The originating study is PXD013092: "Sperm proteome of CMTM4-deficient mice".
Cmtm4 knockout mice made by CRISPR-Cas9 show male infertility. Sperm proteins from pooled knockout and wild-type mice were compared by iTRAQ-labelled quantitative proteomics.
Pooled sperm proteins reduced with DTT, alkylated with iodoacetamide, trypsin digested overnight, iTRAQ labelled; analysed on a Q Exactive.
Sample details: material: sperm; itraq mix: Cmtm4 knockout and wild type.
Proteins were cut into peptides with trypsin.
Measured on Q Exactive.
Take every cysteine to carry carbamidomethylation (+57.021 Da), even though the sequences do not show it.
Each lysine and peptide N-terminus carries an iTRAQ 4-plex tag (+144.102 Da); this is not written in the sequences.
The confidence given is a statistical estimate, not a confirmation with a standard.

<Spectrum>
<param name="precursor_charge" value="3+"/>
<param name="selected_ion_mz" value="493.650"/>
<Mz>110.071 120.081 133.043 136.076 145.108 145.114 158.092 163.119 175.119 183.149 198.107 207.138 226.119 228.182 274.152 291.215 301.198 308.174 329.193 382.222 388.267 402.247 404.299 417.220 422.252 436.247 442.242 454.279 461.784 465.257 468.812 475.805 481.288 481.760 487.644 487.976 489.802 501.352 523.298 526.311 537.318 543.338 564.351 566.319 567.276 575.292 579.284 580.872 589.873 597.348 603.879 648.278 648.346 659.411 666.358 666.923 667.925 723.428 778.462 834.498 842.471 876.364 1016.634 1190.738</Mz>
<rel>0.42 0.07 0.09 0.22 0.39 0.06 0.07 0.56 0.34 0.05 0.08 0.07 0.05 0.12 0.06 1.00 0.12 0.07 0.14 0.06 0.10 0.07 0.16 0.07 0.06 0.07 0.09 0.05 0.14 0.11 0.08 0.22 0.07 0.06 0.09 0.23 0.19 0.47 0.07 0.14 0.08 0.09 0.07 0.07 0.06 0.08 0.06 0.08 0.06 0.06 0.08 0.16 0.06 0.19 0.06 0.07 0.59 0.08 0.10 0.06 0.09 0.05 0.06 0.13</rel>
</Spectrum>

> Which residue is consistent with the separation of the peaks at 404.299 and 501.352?
Measured gap 97.053 versus residue mass 97.053: a match to proline (P).

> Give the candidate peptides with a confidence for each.
RLEYKPIK (high, 99%)

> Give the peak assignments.
* 291.215 = y1+ +K
* 404.299 = y2+ +I
* 501.352 = y3+ +P
* 468.812 = y5++ +YK
* 589.873 = y7++ +LE
* 543.338 = b3+ +RLE
* 489.802 = b5++ +YK
* 580.872 = y7-H2O++
* 526.311 = b3-NH3+
* 481.288 = b5-NH3++
* 487.644 = precursor-H2O+++
* 487.976 = precursor-NH3+++
* 136.076 = imm. Y
* 145.108 = cleaved tag

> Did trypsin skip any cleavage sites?
1: after R1.

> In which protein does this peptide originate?
Pyruvate carboxylase, mitochondrial (Pc, Q05920), residues 31 to 38 (not unique: other genes encoding it, 1).